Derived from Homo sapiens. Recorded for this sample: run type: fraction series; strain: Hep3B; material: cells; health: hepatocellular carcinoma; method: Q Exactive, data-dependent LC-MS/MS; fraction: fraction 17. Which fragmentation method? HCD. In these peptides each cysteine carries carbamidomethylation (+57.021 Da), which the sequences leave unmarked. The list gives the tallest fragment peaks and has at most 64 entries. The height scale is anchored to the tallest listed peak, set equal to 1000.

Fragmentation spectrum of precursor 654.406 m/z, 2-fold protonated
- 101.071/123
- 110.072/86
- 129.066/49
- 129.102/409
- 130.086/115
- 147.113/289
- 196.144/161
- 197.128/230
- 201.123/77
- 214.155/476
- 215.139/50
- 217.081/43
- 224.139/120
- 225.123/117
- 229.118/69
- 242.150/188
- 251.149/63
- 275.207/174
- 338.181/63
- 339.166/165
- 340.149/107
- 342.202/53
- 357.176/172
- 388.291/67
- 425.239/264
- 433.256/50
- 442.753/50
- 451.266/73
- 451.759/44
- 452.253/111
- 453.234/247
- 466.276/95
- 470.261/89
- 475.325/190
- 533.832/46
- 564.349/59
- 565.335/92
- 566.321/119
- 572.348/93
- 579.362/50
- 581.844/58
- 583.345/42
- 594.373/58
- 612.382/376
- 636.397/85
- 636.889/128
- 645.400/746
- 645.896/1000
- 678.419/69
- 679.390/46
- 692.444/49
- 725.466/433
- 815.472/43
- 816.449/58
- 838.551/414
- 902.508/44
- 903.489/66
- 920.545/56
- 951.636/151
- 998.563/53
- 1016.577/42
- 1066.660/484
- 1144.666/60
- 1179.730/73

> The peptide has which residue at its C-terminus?
It is lysine (K).

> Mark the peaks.
645.896 -> p-NH3^2+; 645.400 -> p-H2O^2+; 1066.660 -> y9; 214.155 -> a2; 725.466 -> y6; 838.551 -> y7; 129.102 -> y1-H2O; 612.382 -> y5; 147.113 -> y1; 453.234 -> b4-NH3; 475.325 -> y4; 242.150 -> b2; 275.207 -> y2; 357.176 -> b3; 339.166 -> b3-H2O; 951.636 -> y8; 101.071 -> a1; 224.139 -> b2-H2O; 566.321 -> b5-NH3; 225.123 -> b2-NH3; 130.086 -> y1-NH3; 452.253 -> b4-H2O; 340.149 -> b3-NH3; 466.276 -> int. HSLK; 572.348 -> b10-H2O^2+; 565.335 -> b5-H2O; 470.261 -> b4; 110.072 -> immonium H; 201.123 -> int. SL; 451.266 -> int. IIHS; 678.419 -> b6-H2O; 229.118 -> int. LD; 388.291 -> y3; 903.489 -> b8-NH3; 338.181 -> int. IHS; 251.149 -> int. IH; 1144.666 -> b10-NH3; 594.373 -> y5-H2O; 342.202 -> int. LDI; 533.832 -> y9^2+; 902.508 -> b8-H2O; 451.759 -> b8-H2O^2+; 815.472 -> b7-H2O; 1016.577 -> b9-NH3; 583.345 -> b5

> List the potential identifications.
QLDIIIHSLKK - secure

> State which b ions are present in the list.
b2, b3, b4 and b5.

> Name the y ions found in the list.
y1, y2, y3, y4, y5, y6, y7, y8 and y9.